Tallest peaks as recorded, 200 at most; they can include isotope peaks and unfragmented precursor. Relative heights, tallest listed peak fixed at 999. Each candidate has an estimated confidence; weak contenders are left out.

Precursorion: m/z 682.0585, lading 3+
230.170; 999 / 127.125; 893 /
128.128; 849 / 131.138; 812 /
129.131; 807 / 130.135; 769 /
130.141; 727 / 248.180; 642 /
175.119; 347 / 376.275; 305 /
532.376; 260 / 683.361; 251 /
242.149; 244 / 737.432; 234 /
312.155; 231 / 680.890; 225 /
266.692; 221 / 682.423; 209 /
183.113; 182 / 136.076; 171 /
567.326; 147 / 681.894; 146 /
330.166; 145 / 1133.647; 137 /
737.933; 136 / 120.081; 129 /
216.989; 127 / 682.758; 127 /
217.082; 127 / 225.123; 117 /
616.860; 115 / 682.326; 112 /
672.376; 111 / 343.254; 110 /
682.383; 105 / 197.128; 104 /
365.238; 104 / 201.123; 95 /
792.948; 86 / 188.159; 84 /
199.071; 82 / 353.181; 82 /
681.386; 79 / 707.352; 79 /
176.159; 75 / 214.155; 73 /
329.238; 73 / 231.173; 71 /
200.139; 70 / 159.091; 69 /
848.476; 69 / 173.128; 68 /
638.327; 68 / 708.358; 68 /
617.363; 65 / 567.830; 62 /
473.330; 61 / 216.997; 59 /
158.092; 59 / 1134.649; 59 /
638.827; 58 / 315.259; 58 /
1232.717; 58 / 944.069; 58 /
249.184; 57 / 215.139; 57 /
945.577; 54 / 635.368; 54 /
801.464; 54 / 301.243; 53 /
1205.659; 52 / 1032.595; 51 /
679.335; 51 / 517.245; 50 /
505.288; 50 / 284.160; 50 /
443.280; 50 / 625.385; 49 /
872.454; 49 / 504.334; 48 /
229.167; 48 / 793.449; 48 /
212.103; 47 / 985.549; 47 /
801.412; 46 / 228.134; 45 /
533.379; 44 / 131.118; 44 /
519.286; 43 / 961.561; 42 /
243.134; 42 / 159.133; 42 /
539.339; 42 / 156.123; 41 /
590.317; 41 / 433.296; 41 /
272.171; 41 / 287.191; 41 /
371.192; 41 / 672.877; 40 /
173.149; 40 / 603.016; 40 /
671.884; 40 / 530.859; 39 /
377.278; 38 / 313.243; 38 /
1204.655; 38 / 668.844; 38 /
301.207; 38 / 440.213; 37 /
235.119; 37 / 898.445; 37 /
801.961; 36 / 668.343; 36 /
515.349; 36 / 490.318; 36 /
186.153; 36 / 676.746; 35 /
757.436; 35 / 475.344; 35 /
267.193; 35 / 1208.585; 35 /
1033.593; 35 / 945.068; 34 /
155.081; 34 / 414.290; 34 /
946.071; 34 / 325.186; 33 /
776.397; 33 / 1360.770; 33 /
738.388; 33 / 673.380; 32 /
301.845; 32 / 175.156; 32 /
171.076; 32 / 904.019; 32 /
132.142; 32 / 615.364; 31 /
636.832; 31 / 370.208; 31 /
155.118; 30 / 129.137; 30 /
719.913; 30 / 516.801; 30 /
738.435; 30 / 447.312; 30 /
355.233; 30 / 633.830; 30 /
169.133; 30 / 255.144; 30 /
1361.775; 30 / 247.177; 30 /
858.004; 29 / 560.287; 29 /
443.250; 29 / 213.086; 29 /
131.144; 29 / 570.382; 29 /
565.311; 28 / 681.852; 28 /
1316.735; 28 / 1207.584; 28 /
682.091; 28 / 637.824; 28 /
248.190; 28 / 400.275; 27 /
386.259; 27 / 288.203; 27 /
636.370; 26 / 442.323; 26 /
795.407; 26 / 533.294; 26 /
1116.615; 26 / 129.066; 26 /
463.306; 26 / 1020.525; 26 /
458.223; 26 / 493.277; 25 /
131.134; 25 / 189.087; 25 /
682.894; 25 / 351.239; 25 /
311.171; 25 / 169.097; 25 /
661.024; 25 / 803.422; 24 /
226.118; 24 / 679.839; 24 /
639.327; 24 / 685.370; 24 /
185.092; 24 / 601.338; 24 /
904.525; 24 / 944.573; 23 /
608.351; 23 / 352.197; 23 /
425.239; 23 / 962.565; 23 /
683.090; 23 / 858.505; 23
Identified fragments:
m/z 175.119: y1 +R
m/z 532.376: y2 +K(+229.16)
m/z 266.692: y2++
m/z 848.476: y5 +SND
m/z 961.561: y6 +L
m/z 1032.595: y7 +A
m/z 516.801: y7++
m/z 1133.647: y8 +T
m/z 567.326: y8++
m/z 1232.717: y9 +V
m/z 616.860: y9++
m/z 1360.770: y10 +Q
m/z 737.432: y11++ +I
m/z 801.464: y12++ +Q
m/z 858.004: y13++ +L
m/z 201.123: b2 +LS
m/z 330.166: b3 +E
m/z 443.250: b4 +L
m/z 158.092: y1-NH3
m/z 515.349: y2-NH3
m/z 1116.615: y8-NH3
m/z 608.351: y9-NH3++
m/z 671.884: y10-H2O++
m/z 672.376: y10-NH3++
m/z 792.948: y12-NH3++
m/z 183.113: b2-H2O
m/z 312.155: b3-H2O
m/z 425.239: b4-H2O
m/z 173.128: a2
m/z 353.181: int. ELQ-H2O
m/z 355.233: int. LQI
m/z 370.208: int. QIQ
m/z 371.192: int. ELQ
m/z 458.223: int. SELQ
m/z 230.170: intact tag
m/z 127.125: reporter ion
m/z 128.128: reporter ion
m/z 129.131: reporter ion
m/z 129.137: reporter ion
m/z 130.135: reporter ion
m/z 130.141: reporter ion
m/z 131.134: reporter ion
m/z 131.138: reporter ion
m/z 131.144: reporter ion
m/z 132.142: reporter ion isotope
m/z 231.173: intact tag isotope
m/z 267.193: y2++ isotope
m/z 533.379: y2 isotope
m/z 567.830: y8++ isotope
m/z 617.363: y9++ isotope
m/z 672.877: y10-NH3++ isotope
m/z 673.380: y10-NH3++ 2nd isotope
m/z 737.933: y11++ isotope
m/z 738.435: y11++ 2nd isotope
m/z 793.449: y12-NH3++ isotope
m/z 801.961: y12++ isotope
m/z 858.505: y13++ isotope
m/z 962.565: y6 isotope
m/z 1033.593: y7 isotope
m/z 1134.649: y8 isotope
m/z 1361.775: y10 isotope
Suggested sequence: LSELQIQVTALSNDK(+229.16)R, 0.99
Molecular formula: C85[13C]4H155N24[15N]O29
Explained intensity: 55%
Bond coverage: 12 of 15
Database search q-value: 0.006

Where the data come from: The sample derives from Haliotis discus hannai. Recorded for this sample: run type: fraction series; material: cerebral ganglion; time of day: 00:00 (group D) and 12:00 (group L) mixed in TMT set. For digestion, trypsin was used. These are HCD spectra acquired on LTQ FT.